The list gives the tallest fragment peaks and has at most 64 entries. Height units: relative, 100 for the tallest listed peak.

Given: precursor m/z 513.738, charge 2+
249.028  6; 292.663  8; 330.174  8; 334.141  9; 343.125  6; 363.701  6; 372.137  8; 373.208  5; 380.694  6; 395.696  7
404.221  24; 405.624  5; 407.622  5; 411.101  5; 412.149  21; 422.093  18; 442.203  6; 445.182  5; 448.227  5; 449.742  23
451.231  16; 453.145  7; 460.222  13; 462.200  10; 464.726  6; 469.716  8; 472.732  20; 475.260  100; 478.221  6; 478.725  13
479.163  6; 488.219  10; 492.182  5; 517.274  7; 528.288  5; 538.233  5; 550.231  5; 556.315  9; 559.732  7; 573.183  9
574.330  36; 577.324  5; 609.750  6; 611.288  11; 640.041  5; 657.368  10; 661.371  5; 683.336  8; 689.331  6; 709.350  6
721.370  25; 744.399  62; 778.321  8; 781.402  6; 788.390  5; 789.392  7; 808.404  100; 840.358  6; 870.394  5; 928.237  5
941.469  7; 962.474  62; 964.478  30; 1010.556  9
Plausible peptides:
  AM[Oxidation]SM[Oxidation]VAGTAR: very high, 99%
Elemental formula: C39H71N13O15S2
Calculated mass: 1025.4634 Da
From protein: Large ribosomal subunit protein uL11 (rplK, A5FIK2)
Residues: 124-133
Order taken from the database: G7-R10
Labelled peaks:
404.221	y4
475.260	y5
574.330	y6
721.370	y7
808.404	y8
478.221	y9++
453.145	b4
330.174	y3-NH3
556.315	y6-H2O
657.368	y7-CH4SO
744.399	y8-CH4SO
395.696	y8-H2O++
469.716	y9-NH3++
488.219	b5-CH4SO
334.141	int SM[Oxidation]V

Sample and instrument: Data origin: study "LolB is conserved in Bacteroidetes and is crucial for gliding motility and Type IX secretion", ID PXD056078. Species: Flavobacterium johnsoniae. Digest: trypsin. MS/MS acquired on timsTOF Pro.